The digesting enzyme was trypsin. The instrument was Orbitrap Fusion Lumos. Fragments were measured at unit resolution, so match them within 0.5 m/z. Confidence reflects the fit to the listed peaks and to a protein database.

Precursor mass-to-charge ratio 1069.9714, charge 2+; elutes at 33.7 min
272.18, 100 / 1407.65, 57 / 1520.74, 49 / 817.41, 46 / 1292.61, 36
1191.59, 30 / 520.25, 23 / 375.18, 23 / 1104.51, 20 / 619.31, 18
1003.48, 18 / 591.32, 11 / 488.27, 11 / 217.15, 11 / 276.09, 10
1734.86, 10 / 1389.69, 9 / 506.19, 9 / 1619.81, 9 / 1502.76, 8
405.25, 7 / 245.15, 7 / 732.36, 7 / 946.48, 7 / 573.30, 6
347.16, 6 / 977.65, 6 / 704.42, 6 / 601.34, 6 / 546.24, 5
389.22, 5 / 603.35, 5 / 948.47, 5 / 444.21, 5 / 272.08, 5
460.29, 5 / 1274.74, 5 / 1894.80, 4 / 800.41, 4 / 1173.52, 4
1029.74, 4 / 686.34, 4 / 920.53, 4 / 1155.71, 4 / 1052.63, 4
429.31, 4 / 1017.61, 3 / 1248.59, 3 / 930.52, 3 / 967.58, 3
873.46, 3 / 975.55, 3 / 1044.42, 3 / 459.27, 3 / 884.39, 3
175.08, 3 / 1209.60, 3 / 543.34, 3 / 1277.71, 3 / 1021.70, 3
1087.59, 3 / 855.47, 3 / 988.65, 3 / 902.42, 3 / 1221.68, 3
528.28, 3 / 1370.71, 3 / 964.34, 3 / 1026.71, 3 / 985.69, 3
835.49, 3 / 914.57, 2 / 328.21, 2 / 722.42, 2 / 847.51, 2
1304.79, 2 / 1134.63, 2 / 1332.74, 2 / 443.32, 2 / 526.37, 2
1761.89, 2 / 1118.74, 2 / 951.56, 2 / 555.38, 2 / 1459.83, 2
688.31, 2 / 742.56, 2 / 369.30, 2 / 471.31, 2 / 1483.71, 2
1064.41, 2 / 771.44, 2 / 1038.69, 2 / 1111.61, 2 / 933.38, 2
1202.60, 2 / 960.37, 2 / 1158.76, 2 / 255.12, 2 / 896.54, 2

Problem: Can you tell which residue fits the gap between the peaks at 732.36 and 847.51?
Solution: That is a gap of 115.15, so it matches aspartate (D) (residue mass 115.03).

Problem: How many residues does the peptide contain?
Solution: The peptide is 19 residues long.

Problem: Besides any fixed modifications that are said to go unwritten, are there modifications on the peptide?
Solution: Yes, as follows: carbamidomethylation on C3.

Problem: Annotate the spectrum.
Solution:
y1 +R: 175.08
y2 +P: 272.18
y4 +GD: 444.21
y5 +E: 573.30
y7 +PF: 817.41
y8 +E: 946.48
y9 +G: 1003.48
y10 +T: 1104.51
y11 +S: 1191.59
y12 +T: 1292.61
y13 +D: 1407.65
y14 +I: 1520.74
y15 +V: 1619.81
y16 +D: 1734.86
y17 +C(+57.02): 1894.80
b2 +MI: 245.15
b3 +C(+57.02): 405.25
b4 +D: 520.25
b5 +V: 619.31
b6 +I: 732.36
b7 +D: 847.51
b8 +T: 948.47
y2-NH3: 255.12
y3-H2O: 369.30
y5-H2O: 555.38
y7-NH3: 800.41
y10-NH3: 1087.59
y11-H2O: 1173.52
y13-H2O: 1389.69
y14-H2O: 1502.76
b5-H2O: 601.34
b8-H2O: 930.52
a2: 217.15
a5: 591.32
a8: 920.53

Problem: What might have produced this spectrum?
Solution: MIC(+57.02)DVIDTSTGEPFEGDPR
Probability: 99%

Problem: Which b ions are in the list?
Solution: b2, b3, b4, b5, b6, b7 and b8.

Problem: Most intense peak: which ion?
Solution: Peak at m/z 272.18, assigned y2: the last 2 residues (PR), charge 1+.